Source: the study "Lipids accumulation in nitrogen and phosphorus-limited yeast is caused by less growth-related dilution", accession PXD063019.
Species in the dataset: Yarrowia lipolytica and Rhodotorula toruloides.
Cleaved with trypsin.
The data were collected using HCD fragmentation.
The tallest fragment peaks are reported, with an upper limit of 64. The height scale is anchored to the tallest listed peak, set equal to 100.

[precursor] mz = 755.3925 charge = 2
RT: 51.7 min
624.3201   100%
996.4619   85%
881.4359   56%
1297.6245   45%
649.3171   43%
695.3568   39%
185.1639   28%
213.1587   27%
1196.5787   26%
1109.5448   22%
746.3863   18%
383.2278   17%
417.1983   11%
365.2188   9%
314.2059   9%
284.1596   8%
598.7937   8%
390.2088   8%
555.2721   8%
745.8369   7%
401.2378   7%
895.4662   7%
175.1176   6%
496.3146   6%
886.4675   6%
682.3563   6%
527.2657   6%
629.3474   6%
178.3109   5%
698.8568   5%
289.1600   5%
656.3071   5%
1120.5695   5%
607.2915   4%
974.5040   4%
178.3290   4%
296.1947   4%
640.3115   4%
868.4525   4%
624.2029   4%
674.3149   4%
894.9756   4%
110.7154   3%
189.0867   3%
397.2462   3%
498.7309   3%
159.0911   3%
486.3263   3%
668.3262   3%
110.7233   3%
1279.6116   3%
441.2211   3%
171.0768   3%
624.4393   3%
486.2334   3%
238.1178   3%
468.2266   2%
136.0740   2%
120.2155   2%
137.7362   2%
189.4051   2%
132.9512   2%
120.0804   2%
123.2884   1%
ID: LVTSIDWAPHTNR (high)
Backbone bonds with an ion: 12 of 12
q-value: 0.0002
Identified fragments:
immonium W: 159.0911
int. TS-H2O: 171.0768
y1: 175.1176
a2: 185.1639
int. TS: 189.0867
b2: 213.1587
y2: 289.1600
b3-H2O: 296.1947
b3: 314.2059
b4-H2O: 383.2278
y3: 390.2088
b4: 401.2378
int. TSID: 417.1983
y7^2: 441.2211
int. IDWA: 486.2334
b5-H2O: 496.3146
y8^2: 498.7309
y4: 527.2657
y9^2: 555.2721
y10^2: 598.7937
y5-NH3: 607.2915
y5: 624.3201
b6: 629.3474
y11-H2O^2: 640.3115
y11^2: 649.3171
y6: 695.3568
y12^2: 698.8568
prec-H2O^2: 746.3863
b8-H2O: 868.4525
y7: 881.4359
b8: 886.4675
y8: 996.4619
y9: 1109.5448
b10: 1120.5695
y10: 1196.5787
y11-H2O: 1279.6116
y11: 1297.6245